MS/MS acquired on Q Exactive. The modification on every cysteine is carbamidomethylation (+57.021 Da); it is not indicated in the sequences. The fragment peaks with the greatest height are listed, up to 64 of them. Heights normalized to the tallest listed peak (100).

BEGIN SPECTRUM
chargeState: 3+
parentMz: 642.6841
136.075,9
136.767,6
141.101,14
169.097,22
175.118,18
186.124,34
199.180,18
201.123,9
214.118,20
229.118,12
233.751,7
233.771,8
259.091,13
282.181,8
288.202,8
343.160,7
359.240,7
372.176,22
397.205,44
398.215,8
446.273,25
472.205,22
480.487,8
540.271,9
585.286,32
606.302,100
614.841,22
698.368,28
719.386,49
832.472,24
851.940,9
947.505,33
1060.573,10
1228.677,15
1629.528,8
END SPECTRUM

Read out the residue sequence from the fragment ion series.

Taking the precursor at m/z 642.6841 with its charge of 3+, we get a neutral mass of 1925.030 Da.

Beginning at water plus a proton (19.018), read the y ions from the C-terminus:
y1 175.118: +156.100 = R
y2 288.202: +113.084 = L/I
y3 359.240: +71.038 = A
y4 446.273: +87.033 = S
y5 606.302: +160.029 = C(+57.02)
y6 719.386: +113.084 = L/I
y7 832.472: +113.086 = L/I
y8 947.505: +115.033 = D
y9 1060.573: +113.068 = L/I
y11 1228.677: +168.104 = possibly A + P (order not shown)
Beyond the last y ion, up to the whole peptide (MH+): 697.36 = an unresolved gap

b ions: N-terminus first, starting mass one proton (1.007):
b2 214.118: +213.111 = possibly G + R, or N + V (order not shown)
b3 343.160: +129.042 = E
b4 472.205: +129.045 = E
b5 585.286: +113.081 = L/I
b6 698.368: +113.082 = L/I

Together the steps give (213.111 Da)EELL(168.104 Da)LDLLCSALR, with each open stretch written as its mass. Read L as L or I.

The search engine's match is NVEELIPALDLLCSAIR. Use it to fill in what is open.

- NV: calculated 213.111, observed 213.111
- PA: calculated 168.090, observed 168.104
Its calculated mass is 1925.029 Da, and the precursor gives 1925.030.

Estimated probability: 99%
Peak annotations:
internal PA-CO 141.10
internal PA 169.10
y1+ 175.12
a2+ 186.12
internal VE-CO 201.12
b2+ 214.12
internal VE 229.12
internal EE 259.09
internal IPA 282.18
y2+ 288.20
b3+ 343.16
y3+ 359.24
internal EEL 372.18
internal PALD 397.21
internal PALD M+1 398.22
y4+ 446.27
b4+ 472.21
b5+ 585.29
y5+ 606.30
y11++ 614.84
b6+ 698.37
y6+ 719.39
y7+ 832.47
y8+ 947.51
y9+ 1060.57
y11+ 1228.68